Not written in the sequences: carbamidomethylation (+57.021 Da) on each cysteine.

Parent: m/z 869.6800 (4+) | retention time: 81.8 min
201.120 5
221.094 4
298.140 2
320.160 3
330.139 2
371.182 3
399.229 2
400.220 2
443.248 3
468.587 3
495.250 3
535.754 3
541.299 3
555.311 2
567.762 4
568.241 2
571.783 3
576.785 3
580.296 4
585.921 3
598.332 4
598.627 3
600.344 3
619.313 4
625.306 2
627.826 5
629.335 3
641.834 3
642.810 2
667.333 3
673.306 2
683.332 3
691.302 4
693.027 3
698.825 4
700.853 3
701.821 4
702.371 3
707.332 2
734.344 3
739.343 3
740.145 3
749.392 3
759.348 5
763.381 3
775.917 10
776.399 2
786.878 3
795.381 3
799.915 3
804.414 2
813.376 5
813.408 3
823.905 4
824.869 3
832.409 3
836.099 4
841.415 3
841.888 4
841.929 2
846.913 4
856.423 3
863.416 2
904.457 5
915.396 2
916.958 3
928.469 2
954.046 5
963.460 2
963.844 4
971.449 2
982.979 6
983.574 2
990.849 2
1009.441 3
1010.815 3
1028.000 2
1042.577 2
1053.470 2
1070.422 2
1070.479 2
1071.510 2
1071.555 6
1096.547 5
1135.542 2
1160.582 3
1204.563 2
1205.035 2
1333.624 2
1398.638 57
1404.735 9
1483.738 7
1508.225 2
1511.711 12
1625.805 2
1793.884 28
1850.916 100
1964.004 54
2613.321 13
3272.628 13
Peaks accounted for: y13^2+ = 702.371; y13^3+ = 468.587; y14^2+ +F = 775.917; y17 +GGE = 1793.884; y17^3+ = 598.627; y18 +G = 1850.916; y19 +L = 1964.004; y20^3+ +L = 693.027; y21^2+ +D = 1096.547; y27^3+ = 963.844; b9 = 1070.479; b9^2+ = 535.754; b12 +VND = 1398.638; b13 +L = 1511.711; b15^2+ +LG = 841.415; y18-H2O^2+ = 916.958; b5-H2O = 568.241; b12-NH3^2+ = 691.302; b15-H2O^2+ = 832.409; int GY = 221.094
ID: TYTGYHFTVVNDLLGGGEFFDNTVASLRPAGR selected as M+1
Probability: 0.45
Competing matches: TYTGYHFTVVN(deam)DLLGGGEFFDNTVASLRPAGR (0.15); TYTGYHFTVVNDLLGGGEFFDN(deam)TVASLRPAGR (0.10); another sequence or form (0.30)
Precursor neutral mass: 3474.691 Da (M+1 peak)

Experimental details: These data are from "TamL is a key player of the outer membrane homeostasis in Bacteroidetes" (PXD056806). The sample was sourced from Flavobacterium johnsoniae. Sample conditions: medium: CYE medium. The digestion used trypsin. Spectra were acquired on timsTOF Pro.